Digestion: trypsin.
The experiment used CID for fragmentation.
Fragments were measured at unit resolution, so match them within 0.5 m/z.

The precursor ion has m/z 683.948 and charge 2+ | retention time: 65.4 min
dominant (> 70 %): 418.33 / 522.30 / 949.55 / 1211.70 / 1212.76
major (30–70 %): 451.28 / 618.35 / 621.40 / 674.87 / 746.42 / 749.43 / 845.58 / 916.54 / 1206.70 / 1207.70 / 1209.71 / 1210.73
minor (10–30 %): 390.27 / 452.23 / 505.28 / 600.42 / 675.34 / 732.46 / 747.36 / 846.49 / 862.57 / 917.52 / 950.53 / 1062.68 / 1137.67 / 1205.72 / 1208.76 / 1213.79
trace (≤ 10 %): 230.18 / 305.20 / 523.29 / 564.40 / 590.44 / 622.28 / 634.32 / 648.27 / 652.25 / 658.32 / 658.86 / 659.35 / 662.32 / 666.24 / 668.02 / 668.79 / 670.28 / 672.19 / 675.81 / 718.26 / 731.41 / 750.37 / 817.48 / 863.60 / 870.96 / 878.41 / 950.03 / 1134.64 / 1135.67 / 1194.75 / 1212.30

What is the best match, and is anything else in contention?
1. (tmtpro)-LSLQVAK(tmtpro) [99%]

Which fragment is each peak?
y1 (451.28) | y2 (522.30) | y3 (621.40) | y4 (749.43) | y5 (862.57) | y6 (949.55) | b1 (418.33) | b2 (505.28) | b3 (618.35) | b4 (746.42) | b5 (845.58) | b6 (916.54) | y4-H2O (731.41) | y4-NH3 (732.46) | b3-H2O (600.42) | a1 (390.27) | a3 (590.44) | a5 (817.48) | precursor-H2O^2 (674.87) | y1 13C (452.23) | y2 13C (523.29) | y3 13C (622.28) | b4 13C (747.36) | y4 13C (750.37) | b5 13C (846.49) | y5 13C (863.60) | b6 13C (917.52)

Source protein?
NACHT, LRR and PYD domains-containing protein 7 (NLRP7, Q8WX94), residues 620 to 626.

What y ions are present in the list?
y1, y2, y3, y4, y5 and y6.